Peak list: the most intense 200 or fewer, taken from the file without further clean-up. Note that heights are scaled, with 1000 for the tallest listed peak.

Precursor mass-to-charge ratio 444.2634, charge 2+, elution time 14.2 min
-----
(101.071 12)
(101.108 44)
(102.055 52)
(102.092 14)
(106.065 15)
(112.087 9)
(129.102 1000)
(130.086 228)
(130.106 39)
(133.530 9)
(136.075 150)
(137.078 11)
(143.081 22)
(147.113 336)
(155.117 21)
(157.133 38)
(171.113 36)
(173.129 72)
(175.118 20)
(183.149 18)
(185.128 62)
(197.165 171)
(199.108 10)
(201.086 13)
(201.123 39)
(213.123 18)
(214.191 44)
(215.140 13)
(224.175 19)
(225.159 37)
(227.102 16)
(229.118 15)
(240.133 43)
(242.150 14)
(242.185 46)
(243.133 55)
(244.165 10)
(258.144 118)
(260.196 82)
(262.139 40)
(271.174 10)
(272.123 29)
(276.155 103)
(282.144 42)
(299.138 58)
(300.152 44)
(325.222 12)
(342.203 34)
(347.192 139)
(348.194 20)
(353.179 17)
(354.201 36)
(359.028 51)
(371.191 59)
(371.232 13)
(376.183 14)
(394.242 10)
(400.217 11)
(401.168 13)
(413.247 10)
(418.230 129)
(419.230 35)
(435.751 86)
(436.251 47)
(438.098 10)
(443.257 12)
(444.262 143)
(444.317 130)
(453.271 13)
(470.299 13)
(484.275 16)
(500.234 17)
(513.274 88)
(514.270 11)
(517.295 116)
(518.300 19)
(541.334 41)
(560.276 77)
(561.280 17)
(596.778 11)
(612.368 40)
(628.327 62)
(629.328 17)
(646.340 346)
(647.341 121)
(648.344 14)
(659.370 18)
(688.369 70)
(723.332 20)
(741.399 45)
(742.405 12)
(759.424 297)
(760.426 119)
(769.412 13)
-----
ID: KIEVAAEK (prob. 99%)
Elemental formula: C39H70N10O13
Calculated monoisotopic mass: 886.5124 Da
Explained intensity: 72%
Cleavages seen: 7 of 7
Peak assignments: [(147.113, "y(1)+"), (276.155, "y(2)+"), (347.192, "y(3)+"), (418.230, "y(4)+"), (517.295, "y(5)+"), (646.340, "y(6)+"), (759.424, "y(7)+"), (242.185, "b(2)+"), (371.232, "b(3)+"), (470.299, "b(4)+"), (541.334, "b(5)+"), (612.368, "b(6)+"), (129.102, "y(1)-H2O+"), (130.086, "y(1)-NH3+"), (258.144, "y(2)-H2O+"), (400.217, "y(4)-H2O+"), (628.327, "y(6)-H2O+"), (224.175, "b(2)-H2O+"), (225.159, "b(2)-NH3+"), (354.201, "b(3)-NH3+"), (453.271, "b(4)-NH3+"), (101.108, "a(1)+"), (214.191, "a(2)+"), (435.751, "parent-NH3++"), (444.262, "parent++"), (143.081, "int AA"), (171.113, "int VA"), (201.086, "int AE"), (201.123, "int EV-CO"), (215.140, "int IE-CO"), (229.118, "int EV"), (242.150, "int VAA"), (243.133, "int IE"), (272.123, "int AAE"), (342.203, "int IEV"), (371.191, "int EVAA"), (102.055, "E immonium"), (130.106, "y(1)-H2O+ isotope"), (348.194, "y(3)+ isotope"), (419.230, "y(4)+ isotope"), (436.251, "parent-NH3++ isotope"), (518.300, "y(5)+ isotope"), (629.328, "y(6)-H2O+ isotope"), (647.341, "y(6)+ isotope"), (648.344, "y(6)+ 2nd isotope"), (760.426, "y(7)+ isotope")]

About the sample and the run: The digestion used trypsin. Measurements were performed with Q Exactive as the instrument.